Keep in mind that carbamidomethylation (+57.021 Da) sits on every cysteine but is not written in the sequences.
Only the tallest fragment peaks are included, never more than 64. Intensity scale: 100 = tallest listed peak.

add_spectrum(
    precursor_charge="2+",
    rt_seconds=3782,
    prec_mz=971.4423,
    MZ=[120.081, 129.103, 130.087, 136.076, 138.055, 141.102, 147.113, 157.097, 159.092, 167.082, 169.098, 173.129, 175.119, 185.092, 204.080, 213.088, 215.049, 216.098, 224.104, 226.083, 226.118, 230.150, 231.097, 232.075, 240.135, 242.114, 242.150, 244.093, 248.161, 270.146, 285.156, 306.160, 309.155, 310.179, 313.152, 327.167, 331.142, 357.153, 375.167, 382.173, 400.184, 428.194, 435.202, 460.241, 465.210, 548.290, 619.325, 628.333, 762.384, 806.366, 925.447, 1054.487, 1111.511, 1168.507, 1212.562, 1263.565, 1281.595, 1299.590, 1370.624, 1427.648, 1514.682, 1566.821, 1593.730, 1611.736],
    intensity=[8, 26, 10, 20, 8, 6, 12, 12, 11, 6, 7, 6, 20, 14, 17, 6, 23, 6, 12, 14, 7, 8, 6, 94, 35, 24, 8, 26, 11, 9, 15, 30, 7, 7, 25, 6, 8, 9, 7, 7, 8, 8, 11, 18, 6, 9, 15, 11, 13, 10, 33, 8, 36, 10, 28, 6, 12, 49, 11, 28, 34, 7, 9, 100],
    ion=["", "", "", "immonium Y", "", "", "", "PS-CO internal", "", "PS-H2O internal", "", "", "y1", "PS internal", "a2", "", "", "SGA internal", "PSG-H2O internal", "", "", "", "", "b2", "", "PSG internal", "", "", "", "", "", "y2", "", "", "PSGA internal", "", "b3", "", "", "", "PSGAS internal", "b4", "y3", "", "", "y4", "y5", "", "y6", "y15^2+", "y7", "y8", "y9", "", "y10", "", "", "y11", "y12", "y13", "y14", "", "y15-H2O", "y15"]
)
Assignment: ACVPSGASTGEYE(+14.02)ALEMR, probable, 90%
PTMs: methylation on E13
Theoretical neutral mass: 1940.8608 Da
Precursor error: +4.8 ppm
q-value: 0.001
Protein's organism: Treponema denticola
Neutral mass: 1940.870 Da

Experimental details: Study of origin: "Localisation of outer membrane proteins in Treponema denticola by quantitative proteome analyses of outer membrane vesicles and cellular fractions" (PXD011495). Species: Treponema denticola ATCC 35405. Sample conditions: strain: ATCC 35405. Digested with trypsin. The peptide ions were fragmented by HCD; the mass spectrometer was Q Exactive.